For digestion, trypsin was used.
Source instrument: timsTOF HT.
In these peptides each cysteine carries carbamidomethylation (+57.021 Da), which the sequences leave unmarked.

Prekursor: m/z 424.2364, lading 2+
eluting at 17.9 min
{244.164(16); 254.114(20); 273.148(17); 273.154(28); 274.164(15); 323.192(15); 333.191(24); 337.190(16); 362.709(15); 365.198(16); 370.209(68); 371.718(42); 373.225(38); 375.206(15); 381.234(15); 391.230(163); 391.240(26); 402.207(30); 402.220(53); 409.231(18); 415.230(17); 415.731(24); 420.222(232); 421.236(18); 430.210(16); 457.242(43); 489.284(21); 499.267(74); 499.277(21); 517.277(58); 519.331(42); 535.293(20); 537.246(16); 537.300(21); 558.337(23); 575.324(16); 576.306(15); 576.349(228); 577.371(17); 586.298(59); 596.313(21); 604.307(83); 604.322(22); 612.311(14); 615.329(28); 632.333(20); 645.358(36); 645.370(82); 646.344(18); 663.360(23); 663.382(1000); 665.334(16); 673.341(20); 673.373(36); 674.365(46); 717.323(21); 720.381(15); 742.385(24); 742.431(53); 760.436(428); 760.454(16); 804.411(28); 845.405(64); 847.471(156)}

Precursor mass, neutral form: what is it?
The m/z less the proton mass (1.00728), all multiplied by 2, is 846.458 Da.

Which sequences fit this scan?
SPSGKFPK [near certain, 99%]

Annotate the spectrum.
y2: 244.16
b3-H2O: 254.11
int. SGK: 273.15
y6-H2O(2+): 323.19
int. GKF: 333.19
int. PSGK: 370.21
y7-H2O(2+): 371.72
y3-H2O: 373.23
y3: 391.23
precursor-H2O(2+): 415.23
precursor-NH3(2+): 415.73
int. SGKF: 420.22
b5: 457.24
int. PSGKF: 517.28
y4: 519.33
y5: 576.35
b6-H2O: 586.30
b6: 604.31
y6-H2O: 645.37
y6-NH3: 646.34
y6: 663.38
y7-H2O: 742.43
y7: 760.44
precursor: 847.47

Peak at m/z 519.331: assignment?
The signal at m/z 519.331 is annotated y4: the last 4 residues (KFPK), charge 1+.

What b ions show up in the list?
b5 and b6.

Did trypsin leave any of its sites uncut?
Cleavage was missed after K5, for a total of 1.

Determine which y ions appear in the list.
y2, y3, y4, y5, y6 and y7.